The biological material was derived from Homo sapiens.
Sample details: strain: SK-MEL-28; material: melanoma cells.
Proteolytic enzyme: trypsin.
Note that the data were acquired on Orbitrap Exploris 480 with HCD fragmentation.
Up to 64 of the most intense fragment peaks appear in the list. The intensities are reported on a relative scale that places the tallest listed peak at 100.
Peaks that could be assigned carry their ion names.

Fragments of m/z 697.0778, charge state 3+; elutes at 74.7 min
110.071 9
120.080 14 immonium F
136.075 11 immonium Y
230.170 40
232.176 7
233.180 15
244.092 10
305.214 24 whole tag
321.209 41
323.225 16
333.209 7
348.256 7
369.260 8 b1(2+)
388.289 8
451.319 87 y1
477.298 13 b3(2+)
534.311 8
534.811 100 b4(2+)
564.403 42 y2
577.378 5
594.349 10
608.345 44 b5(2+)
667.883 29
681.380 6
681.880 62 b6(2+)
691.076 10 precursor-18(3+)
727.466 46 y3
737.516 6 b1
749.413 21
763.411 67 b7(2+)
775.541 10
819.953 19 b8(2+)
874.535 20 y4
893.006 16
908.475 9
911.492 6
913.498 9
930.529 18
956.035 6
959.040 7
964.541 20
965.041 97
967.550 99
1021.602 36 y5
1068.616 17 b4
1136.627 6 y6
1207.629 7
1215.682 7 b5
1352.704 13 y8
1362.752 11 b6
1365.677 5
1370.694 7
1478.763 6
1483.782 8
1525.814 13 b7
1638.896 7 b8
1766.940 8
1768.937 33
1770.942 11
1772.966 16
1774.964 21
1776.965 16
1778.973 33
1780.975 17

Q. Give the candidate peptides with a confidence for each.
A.
  (+304.21)-K(+304.21)SEDFFYIK(+304.21)	near certain

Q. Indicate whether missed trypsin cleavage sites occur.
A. Count: 1. Location: after K1.

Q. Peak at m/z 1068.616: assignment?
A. The peak at m/z 1068.616 is assigned to b4, which represents the first 4 residues (KSED), charge 1+.